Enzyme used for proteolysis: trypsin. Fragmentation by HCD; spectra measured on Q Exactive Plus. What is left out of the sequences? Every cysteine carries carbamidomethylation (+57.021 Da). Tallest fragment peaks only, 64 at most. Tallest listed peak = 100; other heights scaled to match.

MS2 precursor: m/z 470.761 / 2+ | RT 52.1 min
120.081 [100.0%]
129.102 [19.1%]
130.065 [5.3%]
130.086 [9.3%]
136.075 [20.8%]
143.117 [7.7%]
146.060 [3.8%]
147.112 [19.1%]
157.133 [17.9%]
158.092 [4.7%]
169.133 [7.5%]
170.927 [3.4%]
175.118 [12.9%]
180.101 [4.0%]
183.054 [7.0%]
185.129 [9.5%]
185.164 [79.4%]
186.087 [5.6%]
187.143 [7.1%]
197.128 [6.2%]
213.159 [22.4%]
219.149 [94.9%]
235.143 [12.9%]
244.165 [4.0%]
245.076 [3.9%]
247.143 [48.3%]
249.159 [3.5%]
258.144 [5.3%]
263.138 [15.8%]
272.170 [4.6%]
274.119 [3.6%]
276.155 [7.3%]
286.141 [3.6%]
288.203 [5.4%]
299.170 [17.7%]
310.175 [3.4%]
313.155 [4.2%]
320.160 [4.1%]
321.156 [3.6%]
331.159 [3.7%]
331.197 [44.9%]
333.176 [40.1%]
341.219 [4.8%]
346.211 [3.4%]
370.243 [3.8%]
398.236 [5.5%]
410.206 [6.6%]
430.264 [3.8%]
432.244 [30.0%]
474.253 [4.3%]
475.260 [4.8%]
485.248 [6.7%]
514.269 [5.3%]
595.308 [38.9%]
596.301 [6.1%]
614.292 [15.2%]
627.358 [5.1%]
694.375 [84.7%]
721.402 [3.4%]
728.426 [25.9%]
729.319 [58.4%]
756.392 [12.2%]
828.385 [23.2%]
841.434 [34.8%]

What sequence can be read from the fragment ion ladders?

Precursor: m/z 470.761; charge: 2+; neutral mass: 939.507 Da.

y-ion ladder, read starting at the C-terminus, from H2O plus a proton (19.018):
y1 147.112: +128.094 = K
y2 276.155: +129.043 = E
y3 333.176: +57.021 = G
y4 432.244: +99.068 = V
y5 595.308: +163.064 = Y
y6 694.375: +99.067 = V
How far from the last y ion to MH+? 246.14 = maybe F + V; order not shown

Start at 1.007 (a proton) and follow the b series from the N-terminus:
b2 247.143: +246.136 = maybe F + V; order not shown
b3 346.211: +99.068 = V

That gives <246.136>VYVGEK; these steps do not settle the rest.

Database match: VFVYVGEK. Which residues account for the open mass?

VF weighs 246.137, for the gap of 246.136.
Total: 939.507 Da calculated, 939.507 Da from the precursor.

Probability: 0.99
Assignments: imm. F = 120.08, y1-H2O = 129.10, y1-NH3 = 130.09, imm. Y = 136.08, y1 = 147.11, a2 = 219.15, int(VY-CO) = 235.14, b2 = 247.14, y2-H2O = 258.14, int(VY) = 263.14, y2 = 276.16, int(VGE) = 286.14, int(YVG) = 320.16, y3 = 333.18, b3 = 346.21, int(FVY) = 410.21, y4 = 432.24, y5 = 595.31, y6 = 694.38
Probable co-eluting peptide: IVDEFYR [z=2] - y1 = 175.12, b2 = 213.16, y3 = 485.25, y4 = 614.29, y5 = 729.32, y6 = 828.39